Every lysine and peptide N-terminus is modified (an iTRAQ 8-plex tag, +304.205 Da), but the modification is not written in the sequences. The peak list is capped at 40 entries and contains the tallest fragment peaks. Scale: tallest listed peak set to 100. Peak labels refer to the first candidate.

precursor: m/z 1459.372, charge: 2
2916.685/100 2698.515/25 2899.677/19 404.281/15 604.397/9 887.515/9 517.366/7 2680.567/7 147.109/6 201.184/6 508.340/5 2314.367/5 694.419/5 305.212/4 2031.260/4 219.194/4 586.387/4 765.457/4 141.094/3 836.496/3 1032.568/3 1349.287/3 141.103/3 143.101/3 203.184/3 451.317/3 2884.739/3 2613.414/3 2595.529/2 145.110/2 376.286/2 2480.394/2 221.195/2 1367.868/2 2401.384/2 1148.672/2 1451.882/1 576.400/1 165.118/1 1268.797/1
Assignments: no ion series assigned
Shortlist: none found

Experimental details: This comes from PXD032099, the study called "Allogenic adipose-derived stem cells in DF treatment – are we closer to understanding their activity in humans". The sample was prepared from Homo sapiens. Sample details: material: wound scraping; clinical group: neuropathic diabetic foot ulcer. Protease for the digest: trypsin. MS/MS acquired on Q Exactive. Charge deconvolution was applied to those fragments whose charge was readable.